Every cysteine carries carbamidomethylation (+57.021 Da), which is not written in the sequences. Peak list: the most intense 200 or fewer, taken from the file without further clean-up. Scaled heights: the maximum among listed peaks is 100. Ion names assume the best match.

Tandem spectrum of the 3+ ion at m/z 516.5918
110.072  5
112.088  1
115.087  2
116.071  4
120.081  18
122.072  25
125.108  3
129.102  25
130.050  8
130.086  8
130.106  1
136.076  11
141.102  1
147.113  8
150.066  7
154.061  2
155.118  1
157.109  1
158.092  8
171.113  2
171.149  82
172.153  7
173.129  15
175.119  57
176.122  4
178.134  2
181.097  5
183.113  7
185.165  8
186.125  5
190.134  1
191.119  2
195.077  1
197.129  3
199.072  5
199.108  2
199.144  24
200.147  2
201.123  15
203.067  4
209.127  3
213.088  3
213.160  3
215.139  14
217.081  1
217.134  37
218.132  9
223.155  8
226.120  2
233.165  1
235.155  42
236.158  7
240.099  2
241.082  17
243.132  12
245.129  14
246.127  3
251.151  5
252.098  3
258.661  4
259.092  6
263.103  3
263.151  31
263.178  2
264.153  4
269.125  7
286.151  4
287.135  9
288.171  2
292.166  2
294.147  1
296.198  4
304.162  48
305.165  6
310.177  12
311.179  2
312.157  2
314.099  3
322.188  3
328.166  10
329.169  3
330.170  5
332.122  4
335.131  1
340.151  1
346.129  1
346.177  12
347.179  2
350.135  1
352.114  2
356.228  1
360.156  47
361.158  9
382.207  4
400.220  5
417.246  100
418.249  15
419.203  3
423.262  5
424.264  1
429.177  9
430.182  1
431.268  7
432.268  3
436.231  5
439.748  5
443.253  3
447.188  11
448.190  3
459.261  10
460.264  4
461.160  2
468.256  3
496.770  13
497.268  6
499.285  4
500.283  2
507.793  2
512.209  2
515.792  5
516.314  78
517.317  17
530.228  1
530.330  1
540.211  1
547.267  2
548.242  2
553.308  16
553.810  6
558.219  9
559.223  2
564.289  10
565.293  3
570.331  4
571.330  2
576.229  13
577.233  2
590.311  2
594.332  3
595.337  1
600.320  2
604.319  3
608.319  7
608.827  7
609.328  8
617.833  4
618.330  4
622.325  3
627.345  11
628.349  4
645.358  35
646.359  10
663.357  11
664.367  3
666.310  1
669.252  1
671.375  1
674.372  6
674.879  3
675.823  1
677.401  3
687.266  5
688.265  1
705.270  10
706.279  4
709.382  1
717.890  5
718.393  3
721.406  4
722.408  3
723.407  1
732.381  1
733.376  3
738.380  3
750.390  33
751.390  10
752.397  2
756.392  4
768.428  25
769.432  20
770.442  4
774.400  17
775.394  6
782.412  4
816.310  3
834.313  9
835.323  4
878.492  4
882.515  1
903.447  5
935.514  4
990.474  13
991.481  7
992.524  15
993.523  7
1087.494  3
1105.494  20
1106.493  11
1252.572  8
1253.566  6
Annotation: y1 175.12; y2 304.16; y3 417.25; y3++ 209.13; y4++ 258.66; y5 645.36; y6 774.40; y7 903.45; y8 990.47; y9 1105.49; y10 1252.57; b2 199.14; b3 296.20; y1-H2O 157.11; y1-NH3 158.09; y2-H2O 286.15; y2-NH3 287.14; y3-NH3 400.22; y4-NH3 499.29; y5-H2O 627.35; y6-H2O 756.39; y9-H2O 1087.49; y11-H2O++ 666.31; a2 171.15; FDS-H2O internal 332.12; FDS internal 350.14; PFD internal 360.16; PFDS internal 447.19; PFDSE internal 576.23; PFDSEE internal 705.27; immonium R-NH3 112.09; immonium F 120.08; a2 iso1 172.15; y1 iso1 176.12; b2 iso1 200.15; y2 iso1 305.17; PFD internal iso1 361.16; y3 iso1 418.25; PFDS internal iso1 448.19; PFDSE internal iso1 577.23; y5-H2O iso1 628.35; y5 iso1 646.36; PFDSEE internal iso1 706.28; y8 iso1 991.48; y9 iso1 1106.49; y10 iso1 1253.57
Leading candidate: VVPFDSEEEVIER
Probability correct: 99%
Molecular formula: C68H106N16O25; Calculated mass: 1546.7515 Da; From protein: 2-aminomuconic semialdehyde dehydrogenase (ALDH8A1, Q9H2A2); Taxon: Homo sapiens; Residues the ladder does not order: none

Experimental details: Taxon: Homo sapiens. MS2 fragmentation method: HCD.